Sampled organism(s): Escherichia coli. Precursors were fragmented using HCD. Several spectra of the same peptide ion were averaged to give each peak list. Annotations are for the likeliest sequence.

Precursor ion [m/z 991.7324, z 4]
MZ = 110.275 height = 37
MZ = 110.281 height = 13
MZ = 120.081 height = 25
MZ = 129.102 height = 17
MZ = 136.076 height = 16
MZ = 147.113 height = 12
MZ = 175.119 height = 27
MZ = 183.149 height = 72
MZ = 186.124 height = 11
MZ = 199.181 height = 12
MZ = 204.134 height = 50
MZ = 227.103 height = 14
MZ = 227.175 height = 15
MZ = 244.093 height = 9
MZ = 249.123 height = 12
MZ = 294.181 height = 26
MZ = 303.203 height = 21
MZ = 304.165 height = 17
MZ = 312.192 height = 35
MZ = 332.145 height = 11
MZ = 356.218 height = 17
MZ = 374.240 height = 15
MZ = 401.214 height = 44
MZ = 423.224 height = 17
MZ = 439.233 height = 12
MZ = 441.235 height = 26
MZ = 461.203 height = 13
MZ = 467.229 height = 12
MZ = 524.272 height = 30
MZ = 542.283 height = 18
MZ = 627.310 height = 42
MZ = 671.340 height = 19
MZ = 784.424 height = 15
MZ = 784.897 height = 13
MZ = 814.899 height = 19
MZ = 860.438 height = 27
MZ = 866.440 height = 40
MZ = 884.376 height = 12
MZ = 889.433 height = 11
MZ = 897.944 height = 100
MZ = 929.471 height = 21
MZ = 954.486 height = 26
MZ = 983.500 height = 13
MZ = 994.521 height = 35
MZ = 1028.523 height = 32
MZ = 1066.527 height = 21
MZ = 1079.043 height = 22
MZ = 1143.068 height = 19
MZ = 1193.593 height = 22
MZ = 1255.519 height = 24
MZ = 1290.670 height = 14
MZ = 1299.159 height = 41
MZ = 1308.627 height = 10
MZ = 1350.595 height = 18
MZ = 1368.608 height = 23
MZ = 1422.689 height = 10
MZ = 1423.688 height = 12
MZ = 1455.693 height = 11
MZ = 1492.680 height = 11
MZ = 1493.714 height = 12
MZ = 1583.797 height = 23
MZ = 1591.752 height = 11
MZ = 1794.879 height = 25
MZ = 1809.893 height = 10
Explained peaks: 147.113 y1 +K, 204.134 y2 +G, 303.203 y3 +V, 374.240 y4 +A, 929.471 y9, 1066.527 y10 +H, 1308.627 y12 +QN, 1455.693 y13 +F, 784.897 y14(2+) +L, 1794.879 y16 +PE, 897.944 y16(2+), 954.486 y17(2+) +L, 1143.068 y20(2+) +ETF, 1193.593 y21(2+) +T, 304.165 b3 +FGV, 467.229 b4 +Y, 884.376 b8, 1255.519 b12, 1368.608 b13 +I, 129.102 y1-H2O, 186.124 y2-H2O, 889.433 y16-NH3(2+), 1350.595 b13-H2O, 439.233 a4, 294.181 internal-PLT-H2O, 312.192 internal-PLT, 332.145 internal-TET, 441.235 internal-PLTE, 542.283 internal-PLTET, 120.081 imm F, 136.076 imm Y
Proposed peptide: FGVYSNTDAQDGIPLTETFLPELFQNHGYYTAAVGK
Match confidence: 0.99
Other contenders: nothing close
Modified residues: none | Chemical formula: C182H263N43O57 | Calculated mass: 3962.9003 Da | Backbone bonds with an ion: 18 of 35 | Protein: Uncharacterized sulfatase YdeN (ydeN, P77318) | Position in protein: 148-183 | Residues the ladder does not order: F1-V3, S5-D8, A9-G12, P14-L15, E17-F19, P21-E22, Q25-N26, G28-A32